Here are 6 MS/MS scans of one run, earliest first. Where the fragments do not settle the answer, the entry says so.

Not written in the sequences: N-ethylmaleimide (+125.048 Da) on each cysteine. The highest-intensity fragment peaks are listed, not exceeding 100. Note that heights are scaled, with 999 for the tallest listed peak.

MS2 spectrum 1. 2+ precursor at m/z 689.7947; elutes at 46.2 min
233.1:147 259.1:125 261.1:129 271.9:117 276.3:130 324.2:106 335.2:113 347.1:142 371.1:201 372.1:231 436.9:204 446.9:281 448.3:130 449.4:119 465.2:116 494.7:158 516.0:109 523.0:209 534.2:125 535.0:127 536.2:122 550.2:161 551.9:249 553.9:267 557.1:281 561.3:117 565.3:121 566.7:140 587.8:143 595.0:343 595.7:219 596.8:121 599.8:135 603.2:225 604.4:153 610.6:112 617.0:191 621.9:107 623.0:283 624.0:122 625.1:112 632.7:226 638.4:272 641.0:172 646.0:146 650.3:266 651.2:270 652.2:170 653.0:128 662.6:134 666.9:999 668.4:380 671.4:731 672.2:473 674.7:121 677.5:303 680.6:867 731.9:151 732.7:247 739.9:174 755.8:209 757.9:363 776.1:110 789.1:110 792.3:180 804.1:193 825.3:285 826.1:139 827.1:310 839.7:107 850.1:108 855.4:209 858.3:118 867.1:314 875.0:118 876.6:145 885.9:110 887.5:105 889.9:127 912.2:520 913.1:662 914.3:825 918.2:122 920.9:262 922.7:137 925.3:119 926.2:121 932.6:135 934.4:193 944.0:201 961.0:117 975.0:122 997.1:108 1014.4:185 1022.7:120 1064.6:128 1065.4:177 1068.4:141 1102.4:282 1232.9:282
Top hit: EFGMSSDEFATR as its M+2 isotope - likely, 80%
Observed mass: 1377.575 Da (M+2 peak)
Ion assignments:
m/z 347.1: y3
m/z 623.0: y5
m/z 825.3: y7
m/z 912.2: y8
m/z 551.9: b5
m/z 446.9: b4-H2O
m/z 436.9: a4
m/z 680.6: precursor-NH3^2+
m/z 624.0: y5 iso1
m/z 826.1: y7 iso1

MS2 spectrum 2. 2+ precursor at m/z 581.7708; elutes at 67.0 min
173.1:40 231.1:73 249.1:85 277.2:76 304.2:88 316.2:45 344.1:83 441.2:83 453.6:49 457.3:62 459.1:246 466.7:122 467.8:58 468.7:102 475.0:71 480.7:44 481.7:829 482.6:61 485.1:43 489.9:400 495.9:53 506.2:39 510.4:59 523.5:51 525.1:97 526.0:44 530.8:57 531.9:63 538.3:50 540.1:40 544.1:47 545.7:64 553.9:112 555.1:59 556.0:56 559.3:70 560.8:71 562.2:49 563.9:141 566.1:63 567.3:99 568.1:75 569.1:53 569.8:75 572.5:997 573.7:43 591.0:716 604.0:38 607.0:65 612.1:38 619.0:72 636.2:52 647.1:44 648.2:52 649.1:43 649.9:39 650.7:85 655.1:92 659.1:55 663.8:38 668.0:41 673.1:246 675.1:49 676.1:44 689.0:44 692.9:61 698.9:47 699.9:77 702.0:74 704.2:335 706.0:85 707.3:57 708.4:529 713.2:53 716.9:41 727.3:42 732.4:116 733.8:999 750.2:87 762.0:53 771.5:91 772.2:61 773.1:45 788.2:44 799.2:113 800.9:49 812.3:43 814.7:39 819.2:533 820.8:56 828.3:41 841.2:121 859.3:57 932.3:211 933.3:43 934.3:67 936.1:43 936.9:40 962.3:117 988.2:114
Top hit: N[Deamidated]DLDLTWER - confident, 98%
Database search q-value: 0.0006
Observed mass: 1161.527 Da
Ion assignments:
m/z 489.9: y3
m/z 591.0: y4
m/z 704.2: y5
m/z 819.2: y6
m/z 932.3: y7
m/z 466.7: y7^2+
m/z 344.1: b3
m/z 459.1: b4
m/z 673.1: b6
m/z 859.3: b7
m/z 988.2: b8
m/z 553.9: b5-H2O
m/z 655.1: b6-H2O
m/z 841.2: b7-H2O
m/z 572.5: precursor-H2O^2+
m/z 933.3: y7 iso1

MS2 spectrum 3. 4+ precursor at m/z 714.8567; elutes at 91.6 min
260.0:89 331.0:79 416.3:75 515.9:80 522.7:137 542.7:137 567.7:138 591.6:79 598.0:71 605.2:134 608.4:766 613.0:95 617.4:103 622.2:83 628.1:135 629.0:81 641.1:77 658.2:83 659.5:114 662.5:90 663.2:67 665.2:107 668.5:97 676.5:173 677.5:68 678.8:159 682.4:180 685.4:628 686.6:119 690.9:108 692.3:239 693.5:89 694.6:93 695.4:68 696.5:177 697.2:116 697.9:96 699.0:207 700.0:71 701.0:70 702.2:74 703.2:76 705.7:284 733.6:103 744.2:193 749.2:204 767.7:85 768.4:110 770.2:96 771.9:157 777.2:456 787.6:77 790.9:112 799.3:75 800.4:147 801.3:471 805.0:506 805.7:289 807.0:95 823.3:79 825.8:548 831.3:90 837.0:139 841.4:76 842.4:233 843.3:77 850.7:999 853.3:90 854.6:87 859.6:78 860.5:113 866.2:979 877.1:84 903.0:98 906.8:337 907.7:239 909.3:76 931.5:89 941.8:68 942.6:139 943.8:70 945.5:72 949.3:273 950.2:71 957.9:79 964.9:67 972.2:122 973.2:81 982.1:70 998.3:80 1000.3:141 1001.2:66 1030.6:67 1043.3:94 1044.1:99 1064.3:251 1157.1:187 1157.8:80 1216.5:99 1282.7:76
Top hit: MQALVDAGADAIVIDTAHGHSMYVIEK as its M+1 isotope - confident, 98%
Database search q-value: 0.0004
Observed mass: 2855.398 Da (M+1 peak)
Ion assignments:
m/z 801.3: y14^2+
m/z 850.7: y15^2+
m/z 906.8: y16^2+
m/z 942.6: y17^2+
m/z 1000.3: y18^2+
m/z 690.9: y19^3+
m/z 1064.3: y20^2+
m/z 1157.1: y22^2+
m/z 805.0: y23^3+
m/z 866.2: y25^3+
m/z 260.0: b2
m/z 331.0: b3
m/z 658.2: b6
m/z 685.4: b14^2+
m/z 841.4: y15-H2O^2+
m/z 768.4: b8-H2O
m/z 733.6: b15-H2O^2+ or y21^3+

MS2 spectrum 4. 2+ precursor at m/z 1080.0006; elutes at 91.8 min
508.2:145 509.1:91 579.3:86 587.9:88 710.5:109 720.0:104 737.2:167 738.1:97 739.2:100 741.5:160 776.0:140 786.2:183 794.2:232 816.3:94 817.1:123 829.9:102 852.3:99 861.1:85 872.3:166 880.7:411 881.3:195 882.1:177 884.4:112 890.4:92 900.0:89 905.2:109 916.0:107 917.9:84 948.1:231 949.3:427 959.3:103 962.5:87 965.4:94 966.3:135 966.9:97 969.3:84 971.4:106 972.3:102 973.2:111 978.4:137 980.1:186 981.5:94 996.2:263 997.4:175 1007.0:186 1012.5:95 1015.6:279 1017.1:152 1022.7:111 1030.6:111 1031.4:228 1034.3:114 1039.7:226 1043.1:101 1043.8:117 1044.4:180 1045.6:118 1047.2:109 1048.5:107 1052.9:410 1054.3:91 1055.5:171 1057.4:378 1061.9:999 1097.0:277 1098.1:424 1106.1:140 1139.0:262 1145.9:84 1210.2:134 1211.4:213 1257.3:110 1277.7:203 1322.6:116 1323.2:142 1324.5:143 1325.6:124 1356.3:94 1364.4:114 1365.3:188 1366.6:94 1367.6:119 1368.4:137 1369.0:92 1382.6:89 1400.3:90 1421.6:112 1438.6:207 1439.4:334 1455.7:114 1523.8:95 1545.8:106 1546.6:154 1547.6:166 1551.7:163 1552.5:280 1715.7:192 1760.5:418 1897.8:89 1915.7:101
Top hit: SEQVYIDLITDSGTGAMSDR as its M+1 isotope - confident, 99%
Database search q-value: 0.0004
Observed mass: 2157.987 Da (M+1 peak)
Ion assignments:
m/z 508.2: y4
m/z 737.2: y7
m/z 794.2: y8
m/z 881.3: y9
m/z 996.2: y10
m/z 1438.6: y14
m/z 1551.7: y15
m/z 971.4: y18^2+
m/z 1364.4: b12
m/z 1421.6: b13
m/z 1044.4: b9-NH3
m/z 579.3: y5 or a5
m/z 738.1: y7 iso1
m/z 997.4: y10 iso1
m/z 1045.6: b9-NH3 iso1

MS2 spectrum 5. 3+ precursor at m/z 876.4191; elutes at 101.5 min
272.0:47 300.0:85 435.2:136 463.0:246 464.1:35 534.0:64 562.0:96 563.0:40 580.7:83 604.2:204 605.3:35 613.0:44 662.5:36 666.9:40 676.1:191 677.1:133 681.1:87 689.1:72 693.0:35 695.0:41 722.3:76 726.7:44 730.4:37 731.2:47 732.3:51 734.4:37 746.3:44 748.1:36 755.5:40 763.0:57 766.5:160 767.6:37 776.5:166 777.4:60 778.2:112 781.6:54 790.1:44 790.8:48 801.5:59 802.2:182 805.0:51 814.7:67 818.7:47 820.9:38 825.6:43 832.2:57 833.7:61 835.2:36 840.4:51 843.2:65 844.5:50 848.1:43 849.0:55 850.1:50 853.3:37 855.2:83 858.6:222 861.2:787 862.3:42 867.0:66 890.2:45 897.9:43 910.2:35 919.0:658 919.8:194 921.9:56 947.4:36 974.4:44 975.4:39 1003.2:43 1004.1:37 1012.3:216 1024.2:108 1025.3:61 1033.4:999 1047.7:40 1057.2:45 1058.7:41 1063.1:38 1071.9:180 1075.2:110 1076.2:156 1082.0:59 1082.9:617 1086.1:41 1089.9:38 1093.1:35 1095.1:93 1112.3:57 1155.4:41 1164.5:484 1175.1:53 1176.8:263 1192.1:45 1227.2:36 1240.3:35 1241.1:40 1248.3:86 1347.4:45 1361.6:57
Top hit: CAYVCPHASIRPFVLDAEEQK as its M+1 isotope - confident, 99%
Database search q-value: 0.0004
Observed mass: 2626.235 Da (M+1 peak)
Ion assignments:
m/z 604.2: y5
m/z 832.2: y7
m/z 766.5: y13^2+
m/z 802.2: y14^2+
m/z 580.7: y15^3+
m/z 919.0: y16^2+
m/z 1033.4: y17^2+
m/z 1082.9: y18^2+
m/z 1164.5: y19^2+
m/z 776.5: y19^3+
m/z 300.0: b2
m/z 463.0: b3
m/z 562.0: b4
m/z 790.1: b5
m/z 1024.2: b7
m/z 1095.1: b8
m/z 897.9: b14^2+
m/z 1012.3: b16^2+
m/z 1176.8: b19^2+
m/z 272.0: a2
m/z 464.1: b3 iso1
m/z 563.0: b4 iso1
m/z 605.3: y5 iso1
m/z 1025.3: b7 iso1

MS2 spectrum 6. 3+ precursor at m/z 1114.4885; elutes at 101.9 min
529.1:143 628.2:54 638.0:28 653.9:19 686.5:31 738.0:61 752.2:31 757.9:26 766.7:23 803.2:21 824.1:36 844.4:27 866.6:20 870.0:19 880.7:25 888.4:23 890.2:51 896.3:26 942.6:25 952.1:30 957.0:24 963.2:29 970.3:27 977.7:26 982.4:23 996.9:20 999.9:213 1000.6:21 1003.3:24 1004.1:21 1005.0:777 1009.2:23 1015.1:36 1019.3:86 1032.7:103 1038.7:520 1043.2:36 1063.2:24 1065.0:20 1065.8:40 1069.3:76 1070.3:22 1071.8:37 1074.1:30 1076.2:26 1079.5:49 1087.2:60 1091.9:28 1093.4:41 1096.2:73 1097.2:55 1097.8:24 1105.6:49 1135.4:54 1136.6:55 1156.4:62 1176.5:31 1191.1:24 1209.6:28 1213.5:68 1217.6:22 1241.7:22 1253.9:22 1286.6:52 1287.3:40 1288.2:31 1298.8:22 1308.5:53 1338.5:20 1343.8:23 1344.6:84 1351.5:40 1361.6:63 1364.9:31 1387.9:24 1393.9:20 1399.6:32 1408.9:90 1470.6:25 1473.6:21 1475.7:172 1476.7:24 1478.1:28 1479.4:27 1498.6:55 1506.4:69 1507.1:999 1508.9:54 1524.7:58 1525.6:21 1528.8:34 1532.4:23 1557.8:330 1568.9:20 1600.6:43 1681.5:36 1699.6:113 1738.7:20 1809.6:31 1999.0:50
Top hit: NITPVEDFN[Deamidated]WDAYENGEAVTSMSHEDLEK - possible, 50% / NITPVEDFNWDAYEN[Deamidated]GEAVTSMSHEDLEK - unlikely, 25%
The fragments leave the site open.
Observed mass: 3340.444 Da
Ion assignments under the best match:
m/z 1176.5: y10
m/z 1475.7: y13
m/z 824.1: y15^2+
m/z 1063.2: y19^2+
m/z 1344.6: y23^2+
m/z 1408.9: y24^2+
m/z 1507.1: y26^2+
m/z 1557.8: y27^2+
m/z 1038.7: y27^3+
m/z 1217.6: b10
m/z 1005.0: y26^3+ or y18^2+
m/z 1476.7: y13 iso1

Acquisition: Protease used: trypsin. Acquisition details: instrument Orbitrap Fusion Lumos, fragmentation CID. Fragment tolerance: 0.5 m/z.